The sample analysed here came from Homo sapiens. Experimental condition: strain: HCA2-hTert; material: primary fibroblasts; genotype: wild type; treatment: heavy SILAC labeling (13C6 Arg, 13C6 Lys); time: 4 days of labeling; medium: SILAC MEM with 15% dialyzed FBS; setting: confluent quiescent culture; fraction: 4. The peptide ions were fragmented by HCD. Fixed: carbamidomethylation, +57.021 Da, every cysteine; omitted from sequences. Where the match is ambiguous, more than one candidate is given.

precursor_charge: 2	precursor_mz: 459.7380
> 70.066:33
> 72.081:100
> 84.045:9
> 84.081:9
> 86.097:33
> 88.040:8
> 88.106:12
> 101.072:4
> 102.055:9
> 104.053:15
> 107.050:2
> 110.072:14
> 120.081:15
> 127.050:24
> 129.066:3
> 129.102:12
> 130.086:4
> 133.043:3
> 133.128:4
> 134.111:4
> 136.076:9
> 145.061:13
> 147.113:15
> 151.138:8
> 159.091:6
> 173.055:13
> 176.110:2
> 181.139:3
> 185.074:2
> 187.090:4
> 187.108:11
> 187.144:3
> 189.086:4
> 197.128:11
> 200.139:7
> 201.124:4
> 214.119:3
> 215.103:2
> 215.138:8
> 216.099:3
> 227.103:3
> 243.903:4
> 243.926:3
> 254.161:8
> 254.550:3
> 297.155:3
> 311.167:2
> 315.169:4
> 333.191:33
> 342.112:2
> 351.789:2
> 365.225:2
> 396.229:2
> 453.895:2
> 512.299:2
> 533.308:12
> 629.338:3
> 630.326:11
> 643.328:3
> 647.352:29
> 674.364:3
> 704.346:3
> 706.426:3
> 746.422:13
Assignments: y1 +K (147.113) | y2 +W (333.191) | y4 +VT (533.308) | y5 +N (647.352) | b2 +VD (215.103) | y1-H2O (129.102) | y1-NH3 (130.086) | y5-H2O (629.338) | y5-NH3 (630.326) | a2 (187.108) | int NVT-H2O (297.155) | int NVT (315.169) | imm. V (72.081) | imm. K-NH3 (84.081) | imm. D (88.040) | imm. W (159.091)
Best match: VDGNVTWK, probability 0.95
Chemical formula: C41H63N11O13 | Monoisotopic mass: 917.4607 Da | Intensity explained: 44% | Order taken from the database: V1-D2, V5-T6